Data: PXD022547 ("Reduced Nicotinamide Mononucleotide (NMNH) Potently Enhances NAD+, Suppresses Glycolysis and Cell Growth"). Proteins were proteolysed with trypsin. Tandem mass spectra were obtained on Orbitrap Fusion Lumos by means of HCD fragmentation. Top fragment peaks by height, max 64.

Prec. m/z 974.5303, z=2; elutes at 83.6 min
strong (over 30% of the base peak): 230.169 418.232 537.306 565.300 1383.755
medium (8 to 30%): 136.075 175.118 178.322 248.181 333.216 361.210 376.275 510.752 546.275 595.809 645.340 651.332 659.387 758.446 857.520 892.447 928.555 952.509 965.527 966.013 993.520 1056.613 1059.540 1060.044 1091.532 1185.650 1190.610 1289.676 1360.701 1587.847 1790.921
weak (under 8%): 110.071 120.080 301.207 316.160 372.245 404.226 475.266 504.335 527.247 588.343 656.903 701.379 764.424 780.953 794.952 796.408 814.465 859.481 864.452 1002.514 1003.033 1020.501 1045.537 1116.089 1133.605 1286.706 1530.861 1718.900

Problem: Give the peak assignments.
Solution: 175.118 y1+ +R, 404.226 y4+ +ATG, 475.266 y5+ +A, 588.343 y6+ +L, 659.387 y7+ +A, 758.446 y8+ +V, 857.520 y9+ +V, 928.555 y10+ +A, 1056.613 y11+ +Q, 1185.650 y12+ +E, 1286.706 y13+ +T, 1383.755 y14+ +P, 1587.847 y16+ +GF, 361.210 b1+ +(tmt)-M, 418.232 b2+ +G, 565.300 b3+ +F, 892.447 b6+ +PTE, 1020.501 b7+ +Q, 1091.532 b8+ +A, 1190.610 b9+ +V, 1289.676 b10+ +V, 1360.701 b11+ +A, 316.160 y3-NH3+, 333.216 a1+, 537.306 a3+, 864.452 a6+, 965.527 prec-H2O++, 966.013 prec-NH3++, 527.247 int PTEQA, 120.080 Imm-F, 230.169 whole tag

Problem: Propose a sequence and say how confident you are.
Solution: (tmt)-MGFPTEQAVVALAATGR (0.99)